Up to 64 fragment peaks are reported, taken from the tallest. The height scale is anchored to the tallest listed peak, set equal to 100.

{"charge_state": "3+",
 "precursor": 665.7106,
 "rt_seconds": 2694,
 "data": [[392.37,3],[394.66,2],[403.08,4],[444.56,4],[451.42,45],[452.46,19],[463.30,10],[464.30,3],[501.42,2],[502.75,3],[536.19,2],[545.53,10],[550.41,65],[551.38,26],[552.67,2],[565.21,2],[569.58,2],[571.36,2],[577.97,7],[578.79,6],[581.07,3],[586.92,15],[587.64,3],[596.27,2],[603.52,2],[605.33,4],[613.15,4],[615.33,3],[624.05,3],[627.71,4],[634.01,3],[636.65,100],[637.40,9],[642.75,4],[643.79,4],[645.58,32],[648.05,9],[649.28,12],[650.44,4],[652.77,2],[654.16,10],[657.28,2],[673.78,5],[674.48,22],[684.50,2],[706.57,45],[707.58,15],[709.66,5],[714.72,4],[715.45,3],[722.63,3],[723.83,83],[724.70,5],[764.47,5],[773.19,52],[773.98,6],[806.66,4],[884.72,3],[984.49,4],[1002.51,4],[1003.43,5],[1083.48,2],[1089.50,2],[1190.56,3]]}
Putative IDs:
1) [+304.2071]-SAPPC[+57.0215]ANSTVGVVK[+304.2071]	very strong, 99%
Modified residues: a TMTpro tag on the N-terminus, carbamidomethylation on C5 and a TMTpro tag on K14; Elemental formula: C74[13C]14H149N19[15N]4O26S; Theoretical neutral mass: 1994.1116 Da; Share of listed intensity explained: 72%; Backbone bonds with an ion: 9 of 13; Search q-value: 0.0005; Protein's organism: Homo sapiens; Observed mass: 1994.110 Da
Peak annotations:
451.42	y1 +K[+304.2071]
550.41	y2 +V
649.28	y3 +V
706.57	y4 +G
392.37	b1 +[+304.2071]-S
463.30	b2 +A
1002.51	b7
1089.50	b8 +S
1190.56	b9 +T
645.58	b10++ +V
723.83	b12++ +GV
773.19	b13++ +V
586.92	b9-H2O++
636.65	b10-H2O++
545.53	b8++ or y8-H2O++
464.30	b2 13C
551.38	y2 13C
650.44	y3 13C
707.58	y4 13C

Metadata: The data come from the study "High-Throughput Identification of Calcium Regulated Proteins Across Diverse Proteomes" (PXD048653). The sample was prepared from Homo sapiens. Conditions of this sample: strain: HEK293T; material: cell lysate, soluble fraction after heating; treatment: thermal gradient 42-62 °C (PISA); fraction: 3. Proteolytic enzyme: trypsin. Acquisition details: instrument Orbitrap Eclipse, fragmentation CID. Expect fragment mass errors of up to 0.5 m/z.